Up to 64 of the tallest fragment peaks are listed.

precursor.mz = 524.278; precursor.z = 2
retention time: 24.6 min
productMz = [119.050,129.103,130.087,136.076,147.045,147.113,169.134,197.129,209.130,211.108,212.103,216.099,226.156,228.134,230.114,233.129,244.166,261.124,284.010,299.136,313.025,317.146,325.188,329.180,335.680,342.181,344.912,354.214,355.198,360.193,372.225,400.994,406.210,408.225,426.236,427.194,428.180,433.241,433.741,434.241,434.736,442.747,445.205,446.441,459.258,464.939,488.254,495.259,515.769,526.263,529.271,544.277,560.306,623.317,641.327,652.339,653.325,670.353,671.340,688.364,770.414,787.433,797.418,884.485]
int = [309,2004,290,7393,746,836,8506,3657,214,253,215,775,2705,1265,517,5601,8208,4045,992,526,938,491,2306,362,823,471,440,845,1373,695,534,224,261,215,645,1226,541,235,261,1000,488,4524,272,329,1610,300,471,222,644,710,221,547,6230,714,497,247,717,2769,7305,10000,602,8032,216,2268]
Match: YPVQTSQPK
Assignment confidence: 99%
Elemental formula: C47H74N12O15 | Monoisotopic mass: 1046.5397 Da | Share of listed intensity explained: 89% | Cleavages seen: 8 of 8 | Source protein: Tumor necrosis factor receptor superfamily member 8 (TNFRSF8, P28908) | Residues: 424-432 | Organism: Homo sapiens
Annotation:
- 147.113: y1
- 244.166: y2
- 372.225: y3
- 459.258: y4
- 560.306: y5
- 688.364: y6
- 787.433: y7
- 884.485: y8
- 442.747: y8^2
- 261.124: b2
- 360.193: b3
- 488.254: b4
- 129.103: y1-H2O
- 130.087: y1-NH3
- 226.156: y2-H2O
- 354.214: y3-H2O
- 355.198: y3-NH3
- 670.353: y6-H2O
- 671.340: y6-NH3
- 335.680: y6-H2O^2
- 433.741: y8-H2O^2
- 342.181: b3-H2O
- 233.129: a2
- 515.769: prec-NH3^2
- 169.134: PV-CO internal
- 197.129: PV internal
- 212.103: QT-H2O internal
- 216.099: SQ internal
- 228.134: VQ internal
- 230.114: QT internal
- 299.136: QTS-H2O internal
- 317.146: QTS internal
- 325.188: PVQ internal
- 329.180: VQT internal
- 426.236: PVQT internal
- 445.205: QTSQ internal
- 641.327: PVQTSQ internal
- 136.076: Imm-Y

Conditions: The sample was sourced from Homo sapiens. Fragmentation type: HCD.